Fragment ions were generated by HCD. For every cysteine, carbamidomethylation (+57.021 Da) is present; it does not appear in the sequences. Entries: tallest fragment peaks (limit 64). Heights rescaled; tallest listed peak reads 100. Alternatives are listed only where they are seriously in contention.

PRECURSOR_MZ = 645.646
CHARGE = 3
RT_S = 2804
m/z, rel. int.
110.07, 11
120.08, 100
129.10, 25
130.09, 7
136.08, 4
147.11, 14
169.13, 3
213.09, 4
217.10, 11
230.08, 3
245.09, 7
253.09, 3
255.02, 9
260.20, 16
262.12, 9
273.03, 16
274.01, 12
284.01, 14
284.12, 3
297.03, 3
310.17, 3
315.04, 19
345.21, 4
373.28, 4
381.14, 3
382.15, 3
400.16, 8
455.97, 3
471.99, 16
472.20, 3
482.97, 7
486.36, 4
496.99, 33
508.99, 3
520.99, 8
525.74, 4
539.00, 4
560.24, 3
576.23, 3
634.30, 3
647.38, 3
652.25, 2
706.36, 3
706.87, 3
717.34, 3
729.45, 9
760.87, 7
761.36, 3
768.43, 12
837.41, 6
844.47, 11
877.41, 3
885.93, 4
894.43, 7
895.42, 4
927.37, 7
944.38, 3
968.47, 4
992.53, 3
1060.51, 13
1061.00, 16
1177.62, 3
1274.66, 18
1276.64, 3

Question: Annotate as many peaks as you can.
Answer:
110.07: Imm-H
120.08: Imm-F
129.10: y(1)-H2O
130.09: y(1)-NH3
147.11: y(1)
213.09: internal PD
230.08: internal DN
245.09: b(2)-NH3
253.09: internal DH
260.20: y(2)
262.12: b(2)
284.12: internal PDA
373.28: y(3)
400.16: internal FDH
472.20: internal DNEL
486.36: y(4)
652.25: b(11)-NH3(2+)
706.36: y(12)(2+)
729.45: y(6)
837.41: y(14)(2+)
844.47: y(7)
894.43: y(15)(2+)
927.37: b(8)-NH3
944.38: b(8)
1274.66: y(11)

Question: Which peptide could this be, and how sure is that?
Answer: FNFDHPDAFDNELILK (near certain)

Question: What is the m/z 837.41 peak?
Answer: m/z 837.41 represents y(14)(2+), namely the last 14 residues (FDHPDAFDNELILK), charge 2+.

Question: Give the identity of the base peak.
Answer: For m/z 120.08, the assignment is Imm-F: the immonium ion of phenylalanine.

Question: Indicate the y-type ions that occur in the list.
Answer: y1, y2, y3, y4, y6, y7, y11, y12, y14 and y15.

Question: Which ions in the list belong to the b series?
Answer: b2 and b8.